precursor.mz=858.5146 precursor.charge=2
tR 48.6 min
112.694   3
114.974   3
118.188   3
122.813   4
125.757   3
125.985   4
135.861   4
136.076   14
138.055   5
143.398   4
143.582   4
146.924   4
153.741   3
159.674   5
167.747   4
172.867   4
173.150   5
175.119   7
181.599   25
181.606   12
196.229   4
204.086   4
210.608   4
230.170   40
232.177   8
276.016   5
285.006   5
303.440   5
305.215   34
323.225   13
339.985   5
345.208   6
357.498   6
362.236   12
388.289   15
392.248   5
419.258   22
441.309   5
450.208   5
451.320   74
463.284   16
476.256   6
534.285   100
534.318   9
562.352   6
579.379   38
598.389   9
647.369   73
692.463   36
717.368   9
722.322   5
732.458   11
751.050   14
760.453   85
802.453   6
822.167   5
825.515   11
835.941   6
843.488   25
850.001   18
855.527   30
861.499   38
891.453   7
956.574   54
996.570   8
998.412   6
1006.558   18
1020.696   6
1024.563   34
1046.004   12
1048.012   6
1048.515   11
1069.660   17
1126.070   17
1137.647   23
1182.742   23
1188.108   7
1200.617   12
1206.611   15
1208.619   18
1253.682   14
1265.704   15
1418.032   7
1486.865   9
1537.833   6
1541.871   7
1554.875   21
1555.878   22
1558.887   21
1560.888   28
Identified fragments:
451.320,y1+ +K(+304.21)
579.379,y2+ +Q
692.463,y3+ +L
855.527,y4+ +Y
956.574,y5+ +T
1069.660,y6+ +I
1182.742,y7+ +L
419.258,b1+ +(+304.21)-N
534.285,b2+ +D
647.369,b3+ +L
760.453,b4+ +I
861.499,b5+ +T
1024.563,b6+ +Y
1137.647,b7+ +L
1265.704,b8+ +Q
562.352,y2-NH3+
843.488,b5-H2O+
1006.558,b6-H2O+
732.458,a4+
996.570,a6+
850.001,parent-NH3++
136.076,immonium Y
305.215,whole tag
Candidate sequences:
  (+304.21)-NDLITYLQK(+304.21) (prob. 0.99)
Mods: a TMTpro tag on the N-terminus and a TMTpro tag on K9 | Monoisotopic mass: 1715.0115 Da | Share of listed intensity explained: 57% | Bonds covered: 8 of 8 | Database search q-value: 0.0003 | Protein match: E3 ubiquitin-protein ligase HECTD1 (Hectd1, Q69ZR2) | Position in protein: 1916-1924 | Taxon: Mus musculus | Residues whose order the peaks leave open: none

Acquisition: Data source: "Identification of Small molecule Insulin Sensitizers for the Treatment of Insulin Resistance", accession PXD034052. The specimen is from Mus musculus. Recorded for this sample: multiplex: pooled TMTpro-16plex channels of mixed experimental conditions. Protease for the digest: trypsin. How were the spectra acquired? On Orbitrap Eclipse, using HCD.